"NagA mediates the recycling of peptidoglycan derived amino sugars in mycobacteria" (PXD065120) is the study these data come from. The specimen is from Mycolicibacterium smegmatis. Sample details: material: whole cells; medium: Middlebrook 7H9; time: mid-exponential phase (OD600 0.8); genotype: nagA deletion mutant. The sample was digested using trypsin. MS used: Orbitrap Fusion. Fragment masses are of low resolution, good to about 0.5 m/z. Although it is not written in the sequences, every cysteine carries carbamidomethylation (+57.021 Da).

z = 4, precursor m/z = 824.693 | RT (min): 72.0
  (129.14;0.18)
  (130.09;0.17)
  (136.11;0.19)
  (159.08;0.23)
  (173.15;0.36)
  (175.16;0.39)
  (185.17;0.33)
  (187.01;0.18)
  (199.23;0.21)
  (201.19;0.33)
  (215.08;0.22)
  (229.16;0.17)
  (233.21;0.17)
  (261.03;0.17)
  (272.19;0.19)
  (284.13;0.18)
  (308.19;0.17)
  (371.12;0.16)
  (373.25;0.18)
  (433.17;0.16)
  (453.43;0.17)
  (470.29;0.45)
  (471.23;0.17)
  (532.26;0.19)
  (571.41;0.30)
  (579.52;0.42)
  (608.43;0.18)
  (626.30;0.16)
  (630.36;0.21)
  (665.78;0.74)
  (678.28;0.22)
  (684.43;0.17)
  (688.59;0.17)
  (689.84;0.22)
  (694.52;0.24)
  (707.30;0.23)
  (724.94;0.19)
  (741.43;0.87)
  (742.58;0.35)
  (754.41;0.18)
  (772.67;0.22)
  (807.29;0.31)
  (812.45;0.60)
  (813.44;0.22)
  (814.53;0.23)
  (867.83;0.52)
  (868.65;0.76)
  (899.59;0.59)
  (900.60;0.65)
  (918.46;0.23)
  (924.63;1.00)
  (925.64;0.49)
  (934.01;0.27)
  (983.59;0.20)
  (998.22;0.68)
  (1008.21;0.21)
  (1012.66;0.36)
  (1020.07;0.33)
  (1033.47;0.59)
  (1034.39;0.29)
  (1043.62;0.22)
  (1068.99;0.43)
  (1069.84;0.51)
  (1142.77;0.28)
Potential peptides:
* LSTLATGHTGIRPQTAELM[Oxidation]AAM[Oxidation]LSAGITPVVR | 99%
Molecular formula: C141H243N41O45S2; Calculated monoisotopic mass: 3294.7428 Da; Bond coverage: 15 of 31; Protein match: Histidine ammonia-lyase (hutH, A0QRN7); Residues: 107-138; Protein's organism: Mycolicibacterium smegmatis; Precursor neutral mass: 3294.743 Da
Explained peaks: 175.16 (y1), 373.25 (y3), 470.29 (y4), 571.41 (y5), 684.43 (y6), 741.43 (y7), 812.45 (y8), 899.59 (y9), 1012.66 (y10), 724.94 (y14^2), 201.19 (b2), 867.83 (b17^2), 924.63 (b18^2), 998.22 (b19^2), 665.78 (b19^3), 1033.47 (b20^2), 1068.99 (b21^2), 1142.77 (b22^2), 284.13 (b3-H2O), 626.30 (b7-H2O), 173.15 (a2), 471.23 (y4+i), 742.58 (y7+i), 813.44 (y8+i)